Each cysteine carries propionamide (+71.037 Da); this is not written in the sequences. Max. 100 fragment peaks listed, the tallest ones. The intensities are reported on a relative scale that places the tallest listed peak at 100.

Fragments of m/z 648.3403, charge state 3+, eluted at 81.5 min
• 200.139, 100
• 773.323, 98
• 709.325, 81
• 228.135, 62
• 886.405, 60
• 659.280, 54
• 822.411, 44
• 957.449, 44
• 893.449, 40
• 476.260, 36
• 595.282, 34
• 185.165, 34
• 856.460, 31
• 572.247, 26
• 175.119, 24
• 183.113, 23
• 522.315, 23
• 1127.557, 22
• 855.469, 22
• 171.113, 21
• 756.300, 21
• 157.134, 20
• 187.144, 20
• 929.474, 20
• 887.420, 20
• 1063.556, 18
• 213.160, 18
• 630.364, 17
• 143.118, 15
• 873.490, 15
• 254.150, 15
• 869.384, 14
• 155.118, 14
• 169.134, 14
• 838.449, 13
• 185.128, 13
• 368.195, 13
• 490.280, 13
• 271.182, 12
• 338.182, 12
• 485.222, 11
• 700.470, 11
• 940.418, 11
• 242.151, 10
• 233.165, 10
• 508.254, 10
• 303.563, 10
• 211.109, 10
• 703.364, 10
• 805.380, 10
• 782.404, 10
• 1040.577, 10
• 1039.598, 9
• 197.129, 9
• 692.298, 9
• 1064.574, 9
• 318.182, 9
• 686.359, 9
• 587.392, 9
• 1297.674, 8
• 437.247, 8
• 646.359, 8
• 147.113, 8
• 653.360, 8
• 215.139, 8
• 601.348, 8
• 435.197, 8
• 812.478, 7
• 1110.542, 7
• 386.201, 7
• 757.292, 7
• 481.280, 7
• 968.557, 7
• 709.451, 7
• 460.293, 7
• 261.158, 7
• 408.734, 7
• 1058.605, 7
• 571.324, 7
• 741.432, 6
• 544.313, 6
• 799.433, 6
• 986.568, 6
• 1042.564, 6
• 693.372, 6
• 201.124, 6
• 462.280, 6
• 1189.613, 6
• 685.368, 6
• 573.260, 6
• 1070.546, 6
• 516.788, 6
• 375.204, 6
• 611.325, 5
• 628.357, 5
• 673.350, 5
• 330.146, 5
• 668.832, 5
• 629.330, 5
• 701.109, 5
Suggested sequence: NLGTLFGLGLALNSSM[+15.9949]YR 0.99
PTMs: oxidation on M16 | Formula: C86H139N23O26S | Calculated mass: 1941.9982 Da | Matched intensity: 70% | Backbone bonds with an ion: 14 of 17 | Protein: Glucose-6-phosphatase catalytic subunit 1 (G6PC1, Q29RU6) | Measured neutral mass: 1941.999 Da | Stretches of unproven order: N1-L2, G3-T4, L5-F6
Matched peaks: 143.118 is internal LG-CO; 157.134 is internal LA-CO; 171.113 is internal LG; 175.119 is y1; 185.128 is internal LA; 187.144 is internal TL-CO; 197.129 is internal TL-H2O; 200.139 is a2; 211.109 is b2-NH3; 215.139 is internal TL; 228.135 is b2; 233.165 is internal LF-CO; 242.151 is internal GLA; 261.158 is internal LF; 318.182 is internal LFG; 330.146 is y5++; 338.182 is y2; 368.195 is b4-H2O; 375.204 is internal FGLG; 386.201 is b4; 435.197 is y7-NH3++; 481.280 is b5-H2O; 485.222 is y3; 508.254 is y4-CH4SO; 572.247 is y4; 595.282 is y5-CH4SO; 628.357 is b6-H2O; 629.330 is b6-NH3; 646.359 is b6; 659.280 is y5; 685.368 is b7-H2O; 686.359 is b7-NH3; 703.364 is b7; 709.325 is y6-CH4SO; 756.300 is y6-NH3; 773.323 is y6; 799.433 is b8-NH3; 822.411 is y7-CH4SO; 855.469 is b9-H2O; 856.460 is b9-NH3; 869.384 is y7-NH3; 873.490 is b9; 886.405 is y7; 893.449 is y8-CH4SO; 940.418 is y8-NH3; 957.449 is y8; 968.557 is b10-H2O; 986.568 is b10; 1039.598 is b11-H2O; 1040.577 is b11-NH3; 1063.556 is y10-CH4SO; 1070.546 is y9; 1110.542 is y10-NH3; 1127.557 is y10; 1297.674 is y12

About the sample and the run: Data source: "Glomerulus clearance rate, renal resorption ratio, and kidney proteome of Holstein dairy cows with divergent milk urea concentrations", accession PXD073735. Biological source: Bos taurus. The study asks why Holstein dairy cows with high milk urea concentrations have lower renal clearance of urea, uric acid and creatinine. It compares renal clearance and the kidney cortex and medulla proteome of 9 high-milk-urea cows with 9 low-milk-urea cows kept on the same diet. Sample conditions: strain: German Holstein; material: kidney cortex and medulla; medium: total mixed ration, 15% crude protein. The enzyme used for digestion was trypsin. Instrument of acquisition: Q Exactive HF.